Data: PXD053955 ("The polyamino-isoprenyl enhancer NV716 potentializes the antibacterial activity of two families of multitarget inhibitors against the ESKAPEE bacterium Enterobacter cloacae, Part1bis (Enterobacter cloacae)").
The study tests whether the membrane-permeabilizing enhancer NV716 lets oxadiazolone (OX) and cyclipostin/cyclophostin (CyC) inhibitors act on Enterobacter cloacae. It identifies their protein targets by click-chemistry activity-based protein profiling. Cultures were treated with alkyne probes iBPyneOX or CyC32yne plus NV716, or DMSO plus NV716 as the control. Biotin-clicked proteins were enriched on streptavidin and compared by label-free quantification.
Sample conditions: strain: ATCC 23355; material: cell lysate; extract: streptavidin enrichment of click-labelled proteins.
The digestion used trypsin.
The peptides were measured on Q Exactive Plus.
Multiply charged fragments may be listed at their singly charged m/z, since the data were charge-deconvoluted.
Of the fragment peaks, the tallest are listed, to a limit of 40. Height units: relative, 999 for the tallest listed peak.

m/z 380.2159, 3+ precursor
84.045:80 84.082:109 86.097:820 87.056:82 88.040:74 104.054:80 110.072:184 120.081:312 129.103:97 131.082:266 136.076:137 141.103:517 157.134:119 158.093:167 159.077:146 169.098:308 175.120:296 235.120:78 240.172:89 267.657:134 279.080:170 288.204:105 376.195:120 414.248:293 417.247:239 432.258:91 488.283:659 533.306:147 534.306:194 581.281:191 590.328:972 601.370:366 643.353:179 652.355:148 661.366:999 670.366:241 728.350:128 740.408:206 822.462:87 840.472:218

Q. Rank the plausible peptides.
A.
#1 NALGLHTAVSR, high, 99%

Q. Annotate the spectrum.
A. 86.097 immonium L/I | 87.056 a1 | 110.072 immonium H | 158.093 a2 | 175.120 y1 | 414.248 y4-H2O | 432.258 y4 | 533.306 y5 | 652.355 y6-H2O | 670.366 y6 | 822.462 y8-H2O | 840.472 y8

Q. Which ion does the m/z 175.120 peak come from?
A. mz=175.120; ion=y1; description=the last residue (R), charge 1+

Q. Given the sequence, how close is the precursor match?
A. Error in ppm: +0.4 (calculated m/z 380.2158).

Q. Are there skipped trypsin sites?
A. Missed sites: 0.